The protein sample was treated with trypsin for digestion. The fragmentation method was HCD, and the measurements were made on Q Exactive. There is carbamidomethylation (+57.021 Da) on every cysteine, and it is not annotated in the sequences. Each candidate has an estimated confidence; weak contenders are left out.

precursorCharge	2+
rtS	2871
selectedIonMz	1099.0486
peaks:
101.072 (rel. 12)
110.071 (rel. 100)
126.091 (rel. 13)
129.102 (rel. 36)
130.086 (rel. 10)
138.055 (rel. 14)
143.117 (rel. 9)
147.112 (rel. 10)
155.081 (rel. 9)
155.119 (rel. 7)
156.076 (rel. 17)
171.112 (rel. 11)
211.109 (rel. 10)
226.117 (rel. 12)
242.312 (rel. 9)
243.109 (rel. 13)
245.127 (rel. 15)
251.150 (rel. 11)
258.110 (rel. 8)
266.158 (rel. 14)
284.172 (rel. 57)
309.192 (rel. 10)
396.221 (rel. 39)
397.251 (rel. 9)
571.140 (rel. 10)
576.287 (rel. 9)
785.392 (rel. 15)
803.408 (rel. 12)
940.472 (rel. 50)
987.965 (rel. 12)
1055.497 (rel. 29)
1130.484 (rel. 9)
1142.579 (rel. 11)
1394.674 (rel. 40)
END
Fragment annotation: y_1 +K 147.112 | y_2 +H 284.172 | y_3 +L 397.251 | y_9 940.472 | y_10 +D 1055.497 | y_13 +PLE 1394.674 | b_1 +[+42.0106]-K 171.112 | b_4 +GPA 396.221 | b_7 +PFY 803.408 | b_10 +PLE 1142.579 | y_1-H2O 129.102 | y_1-NH3 130.086 | y_2-H2O 266.158 | b_2-NH3 211.109 | b_7-H2O 785.392 | a_1 143.117 | internal GP 155.081 | internal GPA 226.117 | internal PF 245.127 | internal LH 251.150 | Q immonium 101.072 | H immonium 110.071
Suggested sequence: [+42.0106]-KGPAPFYPLEDGTAGEQLHK
Confidence: doubtful